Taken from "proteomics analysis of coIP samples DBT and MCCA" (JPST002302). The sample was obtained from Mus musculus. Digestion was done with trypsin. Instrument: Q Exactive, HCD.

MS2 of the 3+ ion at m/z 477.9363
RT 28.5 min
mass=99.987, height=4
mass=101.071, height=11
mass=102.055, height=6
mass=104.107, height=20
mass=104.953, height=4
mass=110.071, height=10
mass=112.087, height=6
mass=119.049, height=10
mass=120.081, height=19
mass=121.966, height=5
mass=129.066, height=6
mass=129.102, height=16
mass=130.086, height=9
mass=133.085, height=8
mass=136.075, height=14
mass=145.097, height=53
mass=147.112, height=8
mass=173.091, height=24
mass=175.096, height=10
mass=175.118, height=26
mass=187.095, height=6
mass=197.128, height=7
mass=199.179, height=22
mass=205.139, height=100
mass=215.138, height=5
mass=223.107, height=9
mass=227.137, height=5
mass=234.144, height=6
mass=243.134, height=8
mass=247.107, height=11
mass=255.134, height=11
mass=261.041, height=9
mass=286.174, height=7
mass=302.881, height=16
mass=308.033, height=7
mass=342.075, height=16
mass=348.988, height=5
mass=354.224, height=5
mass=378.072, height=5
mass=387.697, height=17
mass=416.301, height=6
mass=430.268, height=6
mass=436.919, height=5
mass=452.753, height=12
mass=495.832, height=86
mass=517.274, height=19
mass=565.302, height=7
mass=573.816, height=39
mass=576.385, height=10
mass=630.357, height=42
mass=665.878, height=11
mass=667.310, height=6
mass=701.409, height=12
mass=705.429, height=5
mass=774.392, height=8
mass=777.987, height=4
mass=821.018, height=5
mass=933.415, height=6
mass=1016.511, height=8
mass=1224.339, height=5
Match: TALLELW(diox)ELRR
ID confidence: fairly confident
PTMs: dioxidation on W7; Calculated mass: 1430.7882 Da; Mass error: -0.8 ppm; Matched intensity: 34%; Protein match: Spectrin alpha chain, non-erythrocytic 1 (Sptan1, P16546); Protein's organism: Mus musculus
What each peak is:
mass=99.987, height=4 [?]
mass=101.071, height=11 [?]
mass=102.055, height=6 [immonium E]
mass=104.107, height=20 [?]
mass=104.953, height=4 [?]
mass=110.071, height=10 [?]
mass=112.087, height=6 [immonium R-NH3]
mass=119.049, height=10 [?]
mass=120.081, height=19 [?]
mass=121.966, height=5 [?]
mass=129.066, height=6 [?]
mass=129.102, height=16 [?]
mass=130.086, height=9 [?]
mass=133.085, height=8 [?]
mass=136.075, height=14 [?]
mass=145.097, height=53 [a(2)]
mass=147.112, height=8 [?]
mass=173.091, height=24 [b(2)]
mass=175.096, height=10 [?]
mass=175.118, height=26 [y(1)]
mass=187.095, height=6 [?]
mass=197.128, height=7 [?]
mass=199.179, height=22 [?]
mass=205.139, height=100 [?]
mass=215.138, height=5 [?]
mass=223.107, height=9 [?]
mass=227.137, height=5 [?]
mass=234.144, height=6 [?]
mass=243.134, height=8 [?]
mass=247.107, height=11 [?]
mass=255.134, height=11 [?]
mass=261.041, height=9 [?]
mass=286.174, height=7 [b(3)]
mass=302.881, height=16 [?]
mass=308.033, height=7 [?]
mass=342.075, height=16 [?]
mass=348.988, height=5 [?]
mass=354.224, height=5 [?]
mass=378.072, height=5 [?]
mass=387.697, height=17 [y(5)-NH3²⁺]
mass=416.301, height=6 [?]
mass=430.268, height=6 [?]
mass=436.919, height=5 [?]
mass=452.753, height=12 [y(6)²⁺]
mass=495.832, height=86 [?]
mass=517.274, height=19 [y(7)²⁺]
mass=565.302, height=7 [y(8)-NH3²⁺]
mass=573.816, height=39 [y(8)²⁺]
mass=576.385, height=10 [?]
mass=630.357, height=42 [y(9)²⁺]
mass=665.878, height=11 [y(10)²⁺]
mass=667.310, height=6 [?]
mass=701.409, height=12 [?]
mass=705.429, height=5 [?]
mass=774.392, height=8 [y(5)-NH3]
mass=777.987, height=4 [?]
mass=821.018, height=5 [?]
mass=933.415, height=6 [?]
mass=1016.511, height=8 [y(7)-NH3]
mass=1224.339, height=5 [?]